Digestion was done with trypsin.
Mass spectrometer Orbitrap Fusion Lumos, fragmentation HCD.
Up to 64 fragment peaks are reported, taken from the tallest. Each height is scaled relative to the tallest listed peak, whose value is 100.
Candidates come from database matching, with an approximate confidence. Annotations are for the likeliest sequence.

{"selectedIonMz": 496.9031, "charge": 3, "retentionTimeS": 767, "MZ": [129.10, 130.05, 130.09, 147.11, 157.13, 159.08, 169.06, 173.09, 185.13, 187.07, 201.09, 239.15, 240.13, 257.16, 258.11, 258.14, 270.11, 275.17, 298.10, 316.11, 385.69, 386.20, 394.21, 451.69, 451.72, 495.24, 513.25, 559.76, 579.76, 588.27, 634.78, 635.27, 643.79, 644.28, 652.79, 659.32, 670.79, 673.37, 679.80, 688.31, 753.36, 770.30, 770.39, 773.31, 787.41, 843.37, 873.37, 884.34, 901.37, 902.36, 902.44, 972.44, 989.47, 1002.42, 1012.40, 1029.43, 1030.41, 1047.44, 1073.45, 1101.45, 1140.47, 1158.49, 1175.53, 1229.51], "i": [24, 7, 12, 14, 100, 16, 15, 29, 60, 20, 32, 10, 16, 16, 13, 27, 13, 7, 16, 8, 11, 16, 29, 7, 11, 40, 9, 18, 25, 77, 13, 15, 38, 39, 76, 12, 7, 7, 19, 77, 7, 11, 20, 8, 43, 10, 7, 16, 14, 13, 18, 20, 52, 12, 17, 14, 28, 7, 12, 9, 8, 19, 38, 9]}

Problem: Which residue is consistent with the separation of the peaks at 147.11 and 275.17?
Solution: The distance between the peaks is 128.06, which fits the residue mass of glutamine (Q), 128.06.

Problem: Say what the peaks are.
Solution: 147.11 [y1] | 275.17 [y2] | 673.37 [y5] | 787.41 [y6] | 394.21 [y6^2] | 902.44 [y7] | 451.72 [y7^2] | 989.47 [y8] | 495.24 [y8^2] | 559.76 [y9^2] | 1175.53 [y10] | 588.27 [y10^2] | 652.79 [y11^2] | 688.31 [y12^2] | 185.13 [b2] | 972.44 [b9] | 129.10 [y1-H2O] | 130.09 [y1-NH3] | 257.16 [y2-H2O] | 258.14 [y2-NH3] | 386.20 [y3-NH3] | 770.39 [y6-NH3] | 385.69 [y6-NH3^2] | 579.76 [y10-NH3^2] | 643.79 [y11-H2O^2] | 644.28 [y11-NH3^2] | 679.80 [y12-NH3^2] | 157.13 [a2] | 159.08 [EG-CO internal] | 169.06 [EG-H2O internal] | 173.09 [AE-CO internal] | 187.07 [EG internal] | 201.09 [AE internal] | 258.11 [AEG internal] | 298.10 [EGE-H2O internal] | 316.11 [EGE internal] | 513.25 [NRNQ internal]

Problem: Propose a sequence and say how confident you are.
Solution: LAEGESDNRNQQK
Assignment confidence: very strong, 99%

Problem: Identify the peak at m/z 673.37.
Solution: The identity of the m/z 673.37 peak is y5: the last 5 residues (RNQQK), charge 1+.

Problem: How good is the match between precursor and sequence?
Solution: The error is -6.0 ppm relative to the theoretical m/z of 496.9061.

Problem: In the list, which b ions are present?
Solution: b2 and b9.